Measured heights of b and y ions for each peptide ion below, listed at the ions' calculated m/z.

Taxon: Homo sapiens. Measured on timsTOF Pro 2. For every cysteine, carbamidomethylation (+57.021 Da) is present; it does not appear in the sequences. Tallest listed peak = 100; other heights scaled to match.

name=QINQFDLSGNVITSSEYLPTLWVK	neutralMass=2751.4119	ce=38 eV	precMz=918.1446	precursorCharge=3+
mass | Rel. Int. | assignment
356.193 | 89 | b3
743.445 | 89 | y6
746.347 | 53 | b6
856.529 | 49 | y7
859.431 | 81 | b7
946.463 | 100 | b8
1019.592 | 52 | y8
1216.596 | 39 | b11
1235.667 | 38 | y10
1322.699 | 51 | y11
1329.680 | 81 | b12
1423.747 | 36 | y12
1517.759 | 51 | b14
1536.831 | 29 | y13

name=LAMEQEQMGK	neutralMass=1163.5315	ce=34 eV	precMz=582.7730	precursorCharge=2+
mass | Rel. Int. | assignment
335.175 | 97 | y3
463.233 | 92 | y4
592.276 | 100 | y5
720.334 | 74 | y6
849.377 | 68 | y7
980.418 | 56 | y8
1051.455 | 95 | y9

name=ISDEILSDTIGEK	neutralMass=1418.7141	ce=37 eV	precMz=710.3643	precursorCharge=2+
mass | Rel. Int. | assignment
316.150 | 54 | b3
333.177 | 21 | y3
445.193 | 100 | b4
547.309 | 39 | y5
558.277 | 36 | b5
662.336 | 16 | y6
749.368 | 85 | y7
862.452 | 62 | y8
873.420 | 36 | b8
975.536 | 50 | y9
1104.578 | 37 | y10
1219.605 | 22 | y11
1306.637 | 25 | y12